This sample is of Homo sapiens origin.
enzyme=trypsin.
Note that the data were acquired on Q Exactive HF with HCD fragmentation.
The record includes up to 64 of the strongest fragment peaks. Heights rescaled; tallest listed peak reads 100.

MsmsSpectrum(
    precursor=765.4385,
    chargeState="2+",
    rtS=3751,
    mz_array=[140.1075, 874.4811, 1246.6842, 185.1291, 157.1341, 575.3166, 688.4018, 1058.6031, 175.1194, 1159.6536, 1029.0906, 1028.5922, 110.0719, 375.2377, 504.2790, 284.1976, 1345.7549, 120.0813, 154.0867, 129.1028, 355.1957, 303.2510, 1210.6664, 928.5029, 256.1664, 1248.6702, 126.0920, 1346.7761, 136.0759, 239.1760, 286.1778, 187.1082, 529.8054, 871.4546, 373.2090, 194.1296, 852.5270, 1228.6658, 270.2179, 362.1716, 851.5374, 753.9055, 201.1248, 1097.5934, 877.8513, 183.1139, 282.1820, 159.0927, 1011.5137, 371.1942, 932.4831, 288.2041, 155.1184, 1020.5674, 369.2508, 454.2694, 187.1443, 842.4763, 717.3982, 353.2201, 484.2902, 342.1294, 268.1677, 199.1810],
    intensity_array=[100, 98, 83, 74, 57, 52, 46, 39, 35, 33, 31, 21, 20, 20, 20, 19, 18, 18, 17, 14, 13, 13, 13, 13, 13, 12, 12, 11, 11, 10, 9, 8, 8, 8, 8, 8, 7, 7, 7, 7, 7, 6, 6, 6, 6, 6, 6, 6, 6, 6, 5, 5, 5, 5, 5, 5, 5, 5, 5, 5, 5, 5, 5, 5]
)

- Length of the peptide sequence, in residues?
  13 residues.

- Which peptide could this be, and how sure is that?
  ALVSTK[Propionyl]WLAESIR
Confidence in the match: 90%

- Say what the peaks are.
  175.1194 y1; 288.2041 y2; 375.2377 y3; 504.2790 y4; 575.3166 y5; 688.4018 y6; 874.4811 y7; 1058.6031 y8; 529.8054 y8²⁺; 1159.6536 y9; 1246.6842 y10; 1345.7549 y11; 185.1291 b2; 284.1976 b3; 842.4763 b7; 1228.6658 y10-H2O; 353.2201 b4-H2O; 454.2694 b5-H2O; 157.1341 a2; 183.1139 internal-SI-H2O; 187.1082 internal-VS; 201.1248 internal-SI; 268.1677 internal-TK[Propionyl]-H2O; 286.1778 internal-TK[Propionyl]; 373.2090 internal-STK[Propionyl]; 484.2902 internal-K[Propionyl]WL; 159.0927 imm(W)